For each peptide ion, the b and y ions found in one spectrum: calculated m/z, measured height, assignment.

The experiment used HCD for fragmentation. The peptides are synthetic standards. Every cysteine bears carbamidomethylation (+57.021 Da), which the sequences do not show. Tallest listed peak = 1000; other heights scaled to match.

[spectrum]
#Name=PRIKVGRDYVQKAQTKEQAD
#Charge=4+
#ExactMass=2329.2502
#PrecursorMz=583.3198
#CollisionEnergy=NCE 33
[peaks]
{134.04, 422} y1
{205.08, 296} y2
{254.16, 75} b2
{333.14, 40} y3
{362.55, 20} b9 3+
{395.57, 37} b10 3+
{404.27, 94} b7 2+
{438.25, 106} b11 3+
{461.78, 196} b8 2+
{480.95, 108} b12 3+
{504.63, 582} b13 3+
{509.76, 49} y9 2+
{543.31, 830} b9 2+
{547.32, 104} b14 3+
{573.79, 38} y10 2+
{581.00, 248} b15 3+
{590.28, 91} y5
{592.85, 491} b10 2+
{623.70, 206} b16 3+
{656.88, 1000} b11 2+
{666.71, 292} b17 3+
{691.33, 253} y6
{709.40, 264} b18 3+
{720.93, 499} b12 2+
{733.08, 131} b19 3+
{756.44, 77} b13 2+
{819.38, 136} y7
{871.00, 36} b15 2+
{890.42, 134} y8
{1018.52, 27} y9

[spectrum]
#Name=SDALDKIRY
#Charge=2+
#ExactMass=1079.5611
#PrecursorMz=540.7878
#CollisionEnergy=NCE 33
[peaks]
{182.08, 58} y1
{203.07, 474} b2
{274.10, 591} b3
{290.18, 20} y4 2+
{338.18, 124} y2
{347.70, 80} y5 2+
{387.19, 24} b4
{404.24, 193} y6 2+
{439.76, 563} y7 2+
{450.25, 130} b8 2+
{451.27, 203} y3
{497.27, 159} y8 2+
{502.21, 31} b5
{579.36, 454} y4
{694.39, 1000} y5
{743.39, 25} b7
{807.47, 429} y6
{878.51, 290} y7
{993.54, 38} y8

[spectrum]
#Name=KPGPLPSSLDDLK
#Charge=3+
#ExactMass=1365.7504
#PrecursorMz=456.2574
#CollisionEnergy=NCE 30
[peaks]
{147.11, 193} y1
{190.62, 25} b4 2+
{226.15, 159} b2
{260.20, 413} y2
{283.18, 124} b3
{295.69, 52} b6 2+
{302.17, 23} y5 2+
{339.20, 26} b7 2+
{375.22, 99} y3
{380.23, 208} b4
{382.72, 9} b8 2+
{437.73, 228} y8 2+
{490.25, 299} y4
{493.31, 1000} b5
{603.33, 192} y5
{610.83, 35} b12 2+
{677.40, 67} b7
{690.37, 346} y6
{764.43, 87} b8
{777.40, 407} y7
{874.45, 179} y8

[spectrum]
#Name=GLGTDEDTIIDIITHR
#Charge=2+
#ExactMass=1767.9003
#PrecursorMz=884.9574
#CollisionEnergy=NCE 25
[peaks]
{171.11, 125} b2
{175.12, 188} y1
{228.13, 35} b3
{312.18, 126} y2
{329.18, 121} b4
{413.23, 506} y3
{444.21, 66} b5
{526.31, 486} y4
{573.25, 39} b6
{639.39, 642} y5
{663.36, 180} y11 2+
{688.28, 177} b7
{720.87, 161} y12 2+
{754.42, 678} y6
{789.33, 114} b8
{799.90, 1000} y14 2+
{856.45, 137} y15 2+
{867.50, 915} y7
{902.41, 195} b9
{980.59, 334} y8
{1015.49, 70} b10
{1081.64, 439} y9
{1130.52, 169} b11
{1196.66, 375} y10
{1243.61, 111} b12
{1325.71, 169} y11
{1356.69, 63} b13
{1440.73, 181} y12
{1594.80, 57} b15
{1598.80, 57} y14

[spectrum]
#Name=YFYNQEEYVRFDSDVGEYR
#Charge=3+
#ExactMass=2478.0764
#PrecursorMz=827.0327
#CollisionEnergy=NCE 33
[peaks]
{175.12, 127} y1
{311.14, 341} b2
{338.18, 252} y2
{524.25, 43} y4
{622.29, 112} y10 2+
{623.31, 461} y5
{671.82, 46} y11 2+
{738.34, 24} y6
{753.35, 208} y12 2+
{817.88, 295} y13 2+
{825.37, 230} y7
{882.40, 406} y14 2+
{940.40, 29} y8
{946.43, 312} y15 2+
{1003.45, 553} y16 2+
{1084.98, 1000} y17 2+
{1087.47, 29} y9
{1158.51, 140} y18 2+

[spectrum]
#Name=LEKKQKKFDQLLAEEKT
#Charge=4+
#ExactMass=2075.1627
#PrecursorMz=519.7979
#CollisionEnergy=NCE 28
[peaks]
{120.07, 369} y1
{243.13, 45} b2
{248.16, 101} y2
{289.15, 80} y5 2+
{345.69, 68} y6 2+
{377.20, 145} y3
{382.56, 27} b9 3+
{425.25, 97} b10 3+
{462.94, 529} b11 3+
{500.64, 416} b12 3+
{506.25, 227} y4
{524.32, 112} b13 3+
{569.32, 31} y14 3+
{573.34, 98} b9 2+
{577.28, 845} y5
{597.31, 30} y10 2+
{610.34, 31} b15 3+
{612.02, 29} y15 3+
{637.37, 378} b10 2+
{661.35, 920} y11 2+
{690.37, 302} y6
{693.91, 1000} b11 2+
{750.45, 113} b12 2+
{785.97, 34} b13 2+

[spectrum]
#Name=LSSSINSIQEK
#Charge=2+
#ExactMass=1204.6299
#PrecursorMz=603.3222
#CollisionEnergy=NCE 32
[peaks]
{147.11, 168} y1
{201.12, 625} b2
{276.16, 132} y2
{288.16, 37} b3
{375.19, 90} b4
{404.21, 337} y3
{416.23, 54} y7 2+
{459.75, 22} y8 2+
{488.27, 27} b5
{503.26, 55} y9 2+
{517.30, 150} y4
{546.78, 25} y10 2+
{602.31, 56} b6
{604.33, 366} y5
{718.37, 1000} y6
{831.46, 323} y7
{918.49, 313} y8
{1005.52, 688} y9
{1092.55, 490} y10

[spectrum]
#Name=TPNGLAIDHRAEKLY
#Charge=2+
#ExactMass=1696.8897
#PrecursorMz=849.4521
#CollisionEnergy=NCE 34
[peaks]
{182.08, 37} y1
{199.11, 172} b2
{313.15, 53} b3
{370.17, 260} b4
{423.26, 42} y3
{483.26, 110} b5
{554.29, 67} b6
{608.33, 18} y10 2+
{623.34, 28} y5
{638.33, 44} b12 2+
{664.87, 29} y11 2+
{693.38, 88} y12 2+
{702.37, 145} b13 2+
{750.40, 121} y13 2+
{758.92, 76} b14 2+
{779.44, 85} y6
{782.40, 42} b8
{798.93, 125} y14 2+
{916.50, 1000} y7
{1031.53, 229} y8
{1144.61, 201} y9
{1215.65, 419} y10
{1328.73, 71} y11
{1385.75, 165} y12
{1499.80, 124} y13

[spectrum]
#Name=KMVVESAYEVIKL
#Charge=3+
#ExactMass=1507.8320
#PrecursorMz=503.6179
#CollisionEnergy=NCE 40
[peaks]
{132.10, 360} y1
{236.68, 34} y4 2+
{260.14, 48} b2
{260.20, 1000} y2
{301.20, 81} y5 2+
{359.21, 178} b3
{373.28, 296} y3
{458.28, 329} b4
{472.35, 186} y4
{587.32, 185} b5
{601.39, 235} y5
{674.35, 171} b6
{745.39, 281} b7
{764.46, 102} y6
{908.45, 51} b8
{1037.50, 47} b9

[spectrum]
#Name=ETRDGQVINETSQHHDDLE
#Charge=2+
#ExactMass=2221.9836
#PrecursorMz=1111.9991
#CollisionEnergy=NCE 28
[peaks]
{387.20, 36} b3
{502.23, 185} b4
{628.26, 514} y5
{687.31, 40} b6
{765.32, 266} y6
{786.37, 88} b7
{798.37, 116} b14 2+
{866.90, 272} b15 2+
{893.37, 46} y7
{899.46, 153} b8
{924.42, 480} b16 2+
{980.41, 86} y8
{981.93, 1000} b17 2+
{996.95, 33} y17 2+
{1013.50, 66} b9
{1038.47, 632} b18 2+
{1047.48, 306} y18 2+
{1081.45, 115} y9
{1142.54, 114} b10
{1210.50, 37} y10
{1243.59, 59} b11
{1324.54, 129} y11
{1330.62, 35} b12
{1437.62, 52} y12
{1458.68, 145} b13
{1536.69, 18} y13
{1595.74, 200} b14
{1721.77, 45} y15